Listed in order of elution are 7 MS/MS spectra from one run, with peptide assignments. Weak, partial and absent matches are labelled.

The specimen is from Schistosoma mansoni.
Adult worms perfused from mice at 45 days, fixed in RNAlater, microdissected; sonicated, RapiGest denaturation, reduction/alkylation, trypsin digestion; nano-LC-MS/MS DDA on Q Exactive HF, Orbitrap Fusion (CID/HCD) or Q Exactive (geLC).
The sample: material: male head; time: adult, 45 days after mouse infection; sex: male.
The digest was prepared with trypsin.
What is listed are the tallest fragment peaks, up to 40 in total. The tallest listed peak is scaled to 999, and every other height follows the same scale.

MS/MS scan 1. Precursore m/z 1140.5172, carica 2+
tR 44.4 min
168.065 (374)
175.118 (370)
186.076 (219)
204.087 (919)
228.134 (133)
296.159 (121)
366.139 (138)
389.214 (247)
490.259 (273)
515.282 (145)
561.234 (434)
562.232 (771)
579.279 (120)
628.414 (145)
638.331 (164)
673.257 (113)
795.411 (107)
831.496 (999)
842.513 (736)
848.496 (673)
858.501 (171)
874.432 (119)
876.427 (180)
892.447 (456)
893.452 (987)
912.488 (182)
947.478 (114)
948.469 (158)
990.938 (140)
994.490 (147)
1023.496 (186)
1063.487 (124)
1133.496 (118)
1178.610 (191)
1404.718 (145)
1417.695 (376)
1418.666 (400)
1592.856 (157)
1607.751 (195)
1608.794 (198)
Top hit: none found

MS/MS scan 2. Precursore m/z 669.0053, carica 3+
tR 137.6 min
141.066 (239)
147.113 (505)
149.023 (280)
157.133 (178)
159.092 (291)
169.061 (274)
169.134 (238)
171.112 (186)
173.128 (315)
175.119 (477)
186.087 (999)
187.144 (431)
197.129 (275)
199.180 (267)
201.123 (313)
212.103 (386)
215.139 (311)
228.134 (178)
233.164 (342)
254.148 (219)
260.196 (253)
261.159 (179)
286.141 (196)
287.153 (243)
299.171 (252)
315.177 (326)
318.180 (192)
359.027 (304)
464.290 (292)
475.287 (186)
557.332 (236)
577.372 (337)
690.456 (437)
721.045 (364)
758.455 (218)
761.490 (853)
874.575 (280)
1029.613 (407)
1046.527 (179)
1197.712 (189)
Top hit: not identified

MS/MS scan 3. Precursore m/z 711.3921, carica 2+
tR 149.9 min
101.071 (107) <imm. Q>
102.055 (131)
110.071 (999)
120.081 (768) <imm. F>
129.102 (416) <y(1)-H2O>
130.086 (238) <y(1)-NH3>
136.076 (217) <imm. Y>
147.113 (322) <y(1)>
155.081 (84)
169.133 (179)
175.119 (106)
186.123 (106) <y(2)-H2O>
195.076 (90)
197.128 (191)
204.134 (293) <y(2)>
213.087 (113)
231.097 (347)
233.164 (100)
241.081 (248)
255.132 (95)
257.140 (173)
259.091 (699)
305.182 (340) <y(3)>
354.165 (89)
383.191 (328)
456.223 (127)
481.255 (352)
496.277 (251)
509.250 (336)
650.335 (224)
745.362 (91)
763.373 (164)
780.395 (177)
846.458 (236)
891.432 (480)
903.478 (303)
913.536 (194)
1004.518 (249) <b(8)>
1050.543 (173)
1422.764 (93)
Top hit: FQIQYNLPITGK - 0.50 / another sequence or form - 0.50
Apparently also in the isolation window: EEIFGPVMQIMK, charge 2, m/z 711.36; its peaks: b(2) (259.091), y(5) (650.335), y(7) (846.458), y(8) (903.478), y(9) (1050.543)

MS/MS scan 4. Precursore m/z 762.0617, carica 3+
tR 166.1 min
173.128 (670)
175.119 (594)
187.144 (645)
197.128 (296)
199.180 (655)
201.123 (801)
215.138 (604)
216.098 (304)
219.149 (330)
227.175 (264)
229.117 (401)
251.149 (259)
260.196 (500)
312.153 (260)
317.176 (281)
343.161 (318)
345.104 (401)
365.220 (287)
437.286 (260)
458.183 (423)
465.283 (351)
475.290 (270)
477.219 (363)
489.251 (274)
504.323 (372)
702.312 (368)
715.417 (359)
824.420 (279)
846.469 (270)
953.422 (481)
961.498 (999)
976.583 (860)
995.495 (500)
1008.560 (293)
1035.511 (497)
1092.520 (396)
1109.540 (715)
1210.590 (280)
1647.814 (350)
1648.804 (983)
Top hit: not identified

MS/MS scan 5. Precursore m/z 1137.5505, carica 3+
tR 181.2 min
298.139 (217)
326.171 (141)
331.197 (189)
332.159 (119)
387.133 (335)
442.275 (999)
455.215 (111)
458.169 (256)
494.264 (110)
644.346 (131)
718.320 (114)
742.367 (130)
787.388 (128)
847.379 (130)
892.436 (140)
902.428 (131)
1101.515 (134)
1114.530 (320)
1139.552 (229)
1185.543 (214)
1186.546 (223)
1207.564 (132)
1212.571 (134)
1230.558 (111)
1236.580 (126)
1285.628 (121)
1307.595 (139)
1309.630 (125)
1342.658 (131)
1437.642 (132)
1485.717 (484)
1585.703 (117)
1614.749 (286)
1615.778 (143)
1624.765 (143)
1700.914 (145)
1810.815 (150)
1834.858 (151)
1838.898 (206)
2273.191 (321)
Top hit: no reliable match

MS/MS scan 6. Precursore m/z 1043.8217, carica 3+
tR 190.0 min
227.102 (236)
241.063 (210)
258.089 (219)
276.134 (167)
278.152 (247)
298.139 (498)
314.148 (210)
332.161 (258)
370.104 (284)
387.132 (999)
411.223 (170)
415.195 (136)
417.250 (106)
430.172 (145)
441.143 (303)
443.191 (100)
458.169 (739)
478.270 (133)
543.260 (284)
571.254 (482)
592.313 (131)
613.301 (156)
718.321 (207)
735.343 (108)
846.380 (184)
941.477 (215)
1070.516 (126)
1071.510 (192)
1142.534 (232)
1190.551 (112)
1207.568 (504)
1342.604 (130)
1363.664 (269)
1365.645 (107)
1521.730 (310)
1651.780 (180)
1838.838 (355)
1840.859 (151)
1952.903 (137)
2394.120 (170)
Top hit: unidentified

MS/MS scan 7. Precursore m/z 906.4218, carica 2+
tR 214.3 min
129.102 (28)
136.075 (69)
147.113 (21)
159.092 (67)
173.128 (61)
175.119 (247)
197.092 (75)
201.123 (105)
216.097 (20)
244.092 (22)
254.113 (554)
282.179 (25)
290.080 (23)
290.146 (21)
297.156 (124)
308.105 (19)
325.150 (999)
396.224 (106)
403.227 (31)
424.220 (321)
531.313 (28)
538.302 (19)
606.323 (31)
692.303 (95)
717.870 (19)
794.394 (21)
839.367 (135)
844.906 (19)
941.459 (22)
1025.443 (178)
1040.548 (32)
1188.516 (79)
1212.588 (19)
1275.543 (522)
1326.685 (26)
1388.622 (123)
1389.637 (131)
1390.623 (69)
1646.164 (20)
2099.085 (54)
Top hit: not identified